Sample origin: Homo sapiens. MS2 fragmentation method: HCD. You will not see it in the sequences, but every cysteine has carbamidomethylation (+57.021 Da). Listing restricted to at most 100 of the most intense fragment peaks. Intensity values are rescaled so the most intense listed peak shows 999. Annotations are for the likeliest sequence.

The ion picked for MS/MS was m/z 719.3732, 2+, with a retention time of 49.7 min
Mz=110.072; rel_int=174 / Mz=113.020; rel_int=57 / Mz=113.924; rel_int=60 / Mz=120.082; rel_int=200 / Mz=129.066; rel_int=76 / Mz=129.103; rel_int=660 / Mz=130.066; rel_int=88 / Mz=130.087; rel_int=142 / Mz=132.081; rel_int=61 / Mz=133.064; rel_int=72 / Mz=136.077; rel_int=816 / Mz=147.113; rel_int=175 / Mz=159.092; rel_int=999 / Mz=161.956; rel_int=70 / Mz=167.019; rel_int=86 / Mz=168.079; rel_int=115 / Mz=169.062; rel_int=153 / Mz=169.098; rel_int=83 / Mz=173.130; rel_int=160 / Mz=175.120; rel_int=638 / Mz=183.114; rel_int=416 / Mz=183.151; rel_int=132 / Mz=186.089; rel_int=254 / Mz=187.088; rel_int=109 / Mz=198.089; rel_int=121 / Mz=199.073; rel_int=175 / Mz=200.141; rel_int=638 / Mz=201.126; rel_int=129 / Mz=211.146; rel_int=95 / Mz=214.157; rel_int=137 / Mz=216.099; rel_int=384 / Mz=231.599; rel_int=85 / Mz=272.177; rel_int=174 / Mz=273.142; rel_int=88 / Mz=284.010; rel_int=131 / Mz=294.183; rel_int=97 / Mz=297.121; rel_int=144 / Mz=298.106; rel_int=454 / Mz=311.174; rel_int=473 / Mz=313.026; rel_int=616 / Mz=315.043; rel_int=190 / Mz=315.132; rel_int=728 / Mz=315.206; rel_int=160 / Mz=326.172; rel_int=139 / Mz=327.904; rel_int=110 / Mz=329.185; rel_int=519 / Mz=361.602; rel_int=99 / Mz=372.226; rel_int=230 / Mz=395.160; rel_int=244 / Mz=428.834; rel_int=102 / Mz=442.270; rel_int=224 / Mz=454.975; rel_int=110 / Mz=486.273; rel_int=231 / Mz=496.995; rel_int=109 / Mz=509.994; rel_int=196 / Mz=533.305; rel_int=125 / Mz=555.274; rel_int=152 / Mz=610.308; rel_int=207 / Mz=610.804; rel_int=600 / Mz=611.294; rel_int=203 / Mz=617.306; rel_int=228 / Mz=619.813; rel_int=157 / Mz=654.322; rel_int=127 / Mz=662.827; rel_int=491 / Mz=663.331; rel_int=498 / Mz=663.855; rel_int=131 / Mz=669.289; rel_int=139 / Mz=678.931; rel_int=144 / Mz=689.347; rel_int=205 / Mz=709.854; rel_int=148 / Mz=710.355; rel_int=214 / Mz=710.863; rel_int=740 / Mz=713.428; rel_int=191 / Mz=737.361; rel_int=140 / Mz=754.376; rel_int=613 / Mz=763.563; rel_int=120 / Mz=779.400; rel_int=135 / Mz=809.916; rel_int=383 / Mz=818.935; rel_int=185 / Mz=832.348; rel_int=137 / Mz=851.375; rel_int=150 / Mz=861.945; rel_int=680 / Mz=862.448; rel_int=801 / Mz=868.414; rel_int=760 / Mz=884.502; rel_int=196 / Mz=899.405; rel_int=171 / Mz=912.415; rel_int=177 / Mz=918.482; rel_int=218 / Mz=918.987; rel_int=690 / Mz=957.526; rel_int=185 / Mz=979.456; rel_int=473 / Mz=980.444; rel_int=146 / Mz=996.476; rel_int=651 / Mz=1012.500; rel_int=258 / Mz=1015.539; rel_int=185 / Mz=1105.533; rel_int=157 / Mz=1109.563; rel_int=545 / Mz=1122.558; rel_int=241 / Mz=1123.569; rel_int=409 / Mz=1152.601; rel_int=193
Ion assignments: 147.113 [y1+], 315.206 [y3+], 372.226 [y4+], 486.273 [y5+], 617.306 [y6+], 754.376 [y7+], 868.414 [y8+], 996.476 [y9+], 1109.563 [y10+], 555.274 [y10++], 662.827 [y12++], 201.126 [b2+], 329.185 [b3+], 442.270 [b4+], 610.804 [b11++], 129.103 [y1-H2O+], 130.087 [y1-NH3+], 200.141 [y2-H2O+], 851.375 [y8-NH3+], 979.456 [y9-NH3+], 654.322 [y12-NH3++], 183.114 [b2-H2O+], 311.174 [b3-H2O+], 1105.533 [b10-H2O+], 173.130 [a2+], 710.355 [parent-H2O++], 710.863 [parent-NH3++], 110.072 [immonium H], 663.331 [y12++ M+1]
Candidate sequences:
* LSQIQNHMNGPAK, probability 99%
Calculated monoisotopic mass: 1436.7194 Da | Backbone bonds with an ion: 12 of 12 | Source protein: Activity-regulated cytoskeleton-associated protein (ARC, Q7LC44)